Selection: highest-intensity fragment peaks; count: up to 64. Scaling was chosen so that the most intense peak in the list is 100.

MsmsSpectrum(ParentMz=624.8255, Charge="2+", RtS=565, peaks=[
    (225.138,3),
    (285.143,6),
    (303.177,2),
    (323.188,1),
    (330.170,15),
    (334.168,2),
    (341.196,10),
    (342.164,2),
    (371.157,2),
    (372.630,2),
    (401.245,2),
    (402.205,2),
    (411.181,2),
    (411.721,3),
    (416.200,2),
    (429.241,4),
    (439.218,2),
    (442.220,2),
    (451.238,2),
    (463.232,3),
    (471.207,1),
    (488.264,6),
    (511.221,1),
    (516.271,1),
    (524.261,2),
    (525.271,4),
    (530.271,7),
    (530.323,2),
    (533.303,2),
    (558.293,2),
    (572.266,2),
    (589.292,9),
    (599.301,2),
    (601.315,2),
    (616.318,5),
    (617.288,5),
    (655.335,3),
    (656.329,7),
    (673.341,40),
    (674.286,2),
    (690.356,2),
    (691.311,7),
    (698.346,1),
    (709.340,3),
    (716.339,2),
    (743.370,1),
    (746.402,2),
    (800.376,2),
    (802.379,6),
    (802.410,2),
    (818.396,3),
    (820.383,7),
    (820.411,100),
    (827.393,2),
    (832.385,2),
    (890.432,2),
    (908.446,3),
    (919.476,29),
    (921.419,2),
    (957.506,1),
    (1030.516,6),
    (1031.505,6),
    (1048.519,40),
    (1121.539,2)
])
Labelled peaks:
341.196 → y3 +HGK
488.264 → y4 +F
616.318 → y5 +Q
673.341 → y6 +G
820.411 → y7 +F
919.476 → y8 +V
1048.519 → y9 +E
330.170 → b3 +SIE
429.241 → b4 +V
908.446 → b8
599.301 → y5-NH3
1030.516 → y9-H2O
1031.505 → y9-NH3
558.293 → b5-H2O
743.370 → b7-H2O
890.432 → b8-H2O
Top hit: SIEVFGQFHGK (high)
Precursor error: +5.3 ppm | Cleavages seen: 7 of 10 | Neutral mass: 1247.636 Da

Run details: The digestion used trypsin.